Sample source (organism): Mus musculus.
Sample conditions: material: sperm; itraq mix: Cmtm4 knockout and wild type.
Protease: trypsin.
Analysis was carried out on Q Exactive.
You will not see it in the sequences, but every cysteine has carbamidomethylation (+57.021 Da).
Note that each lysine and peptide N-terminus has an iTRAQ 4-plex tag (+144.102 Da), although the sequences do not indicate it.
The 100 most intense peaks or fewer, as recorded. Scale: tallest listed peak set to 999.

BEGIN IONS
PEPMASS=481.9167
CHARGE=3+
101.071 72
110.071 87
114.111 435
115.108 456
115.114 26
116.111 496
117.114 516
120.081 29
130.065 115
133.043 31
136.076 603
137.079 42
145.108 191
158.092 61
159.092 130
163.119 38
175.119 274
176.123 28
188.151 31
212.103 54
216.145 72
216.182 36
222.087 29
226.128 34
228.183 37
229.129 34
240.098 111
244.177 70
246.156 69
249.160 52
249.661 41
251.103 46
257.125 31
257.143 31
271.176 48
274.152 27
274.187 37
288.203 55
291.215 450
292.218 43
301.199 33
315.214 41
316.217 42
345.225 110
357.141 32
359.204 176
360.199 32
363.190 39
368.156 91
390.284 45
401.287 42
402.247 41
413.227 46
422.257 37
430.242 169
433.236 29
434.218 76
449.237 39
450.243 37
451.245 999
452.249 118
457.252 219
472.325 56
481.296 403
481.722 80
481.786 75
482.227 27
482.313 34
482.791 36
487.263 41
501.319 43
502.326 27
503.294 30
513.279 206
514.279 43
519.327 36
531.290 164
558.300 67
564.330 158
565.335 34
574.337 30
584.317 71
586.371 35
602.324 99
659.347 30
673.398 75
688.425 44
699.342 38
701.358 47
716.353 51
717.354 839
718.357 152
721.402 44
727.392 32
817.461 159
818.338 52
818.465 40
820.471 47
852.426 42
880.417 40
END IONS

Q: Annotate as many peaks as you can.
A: 291.215 [y1], 451.245 [y2], 226.128 [y2 2+], 564.330 [y3], 727.392 [y4], 244.177 [b1], 359.204 [b2], 430.242 [b3], 531.290 [b4], 602.324 [b5], 717.354 [b6], 880.417 [b7], 274.187 [y1-NH3], 433.236 [y2-H2O], 434.218 [y2-NH3], 274.152 [y3-NH3 2+], 513.279 [b4-H2O], 584.317 [b5-H2O], 699.342 [b6-H2O], 216.182 [a1], 402.247 [a3], 503.294 [a4], 852.426 [a7], 133.043 [imm. C(cam)], 136.076 [imm. Y], 145.108 [whole tag], 114.111 [tag reporter], 115.108 [tag reporter], 115.114 [tag reporter], 116.111 [tag reporter], 117.114 [tag reporter], 137.079 [imm. Y isotope], 292.218 [y1 isotope], 452.249 [y2 isotope], 514.279 [b4-H2O isotope], 565.335 [y3 isotope], 718.357 [b6 isotope]

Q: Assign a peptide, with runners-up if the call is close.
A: VDATADYICK [confident, 99%]

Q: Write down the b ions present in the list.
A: b1, b2, b3, b4, b5, b6 and b7.

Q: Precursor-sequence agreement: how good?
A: Error in ppm: -2.5 (calculated m/z 481.9179).

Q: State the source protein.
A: ATP-citrate synthase (Acly, Q91V92), residues 221 to 230.

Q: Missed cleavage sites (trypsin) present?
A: No.